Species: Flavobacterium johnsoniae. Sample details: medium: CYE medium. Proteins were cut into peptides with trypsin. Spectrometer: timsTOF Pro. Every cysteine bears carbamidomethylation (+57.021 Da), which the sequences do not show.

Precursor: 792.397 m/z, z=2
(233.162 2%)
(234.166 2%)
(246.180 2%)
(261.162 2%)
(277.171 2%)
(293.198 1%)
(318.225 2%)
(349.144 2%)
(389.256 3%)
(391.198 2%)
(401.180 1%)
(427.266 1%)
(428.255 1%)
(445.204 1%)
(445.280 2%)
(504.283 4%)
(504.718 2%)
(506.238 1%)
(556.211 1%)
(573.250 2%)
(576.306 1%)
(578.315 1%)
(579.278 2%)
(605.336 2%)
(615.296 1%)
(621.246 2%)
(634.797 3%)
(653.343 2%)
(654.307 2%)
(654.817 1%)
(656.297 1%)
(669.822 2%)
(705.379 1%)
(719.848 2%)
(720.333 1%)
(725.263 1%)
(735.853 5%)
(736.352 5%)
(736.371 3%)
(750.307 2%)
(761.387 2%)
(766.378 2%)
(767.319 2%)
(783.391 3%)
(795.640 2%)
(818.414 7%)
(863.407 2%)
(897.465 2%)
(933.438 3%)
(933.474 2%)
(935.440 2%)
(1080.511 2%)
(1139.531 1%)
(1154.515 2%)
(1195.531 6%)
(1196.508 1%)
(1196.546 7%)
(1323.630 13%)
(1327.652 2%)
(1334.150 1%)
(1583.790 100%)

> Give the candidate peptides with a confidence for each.
* IFKDFDNQMQAVK [almost certain]

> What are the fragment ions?
233.162  a_2+
246.180  y_2+
261.162  b_2+
389.256  b_3+
391.198  internal FKD
427.266  y_4-H2O+
428.255  y_4-NH3+
445.280  y_4+
504.283  b_4+
669.822  b_11++
735.853  y_12++
736.352  y_12++ isotope
766.378  b_6+
783.391  prec-H2O++
818.414  y_7+
863.407  b_7-NH3+
933.438  y_8+
1080.511  y_9+
1139.531  b_9+
1195.531  y_10+
1323.630  y_11+
1583.790  prec+

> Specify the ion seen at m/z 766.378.
m/z 766.378 is due to b_6+, that is, the first 6 residues (IFKDFD), charge 1+.

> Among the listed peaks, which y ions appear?
y2, y4, y7, y8, y9, y10, y11 and y12.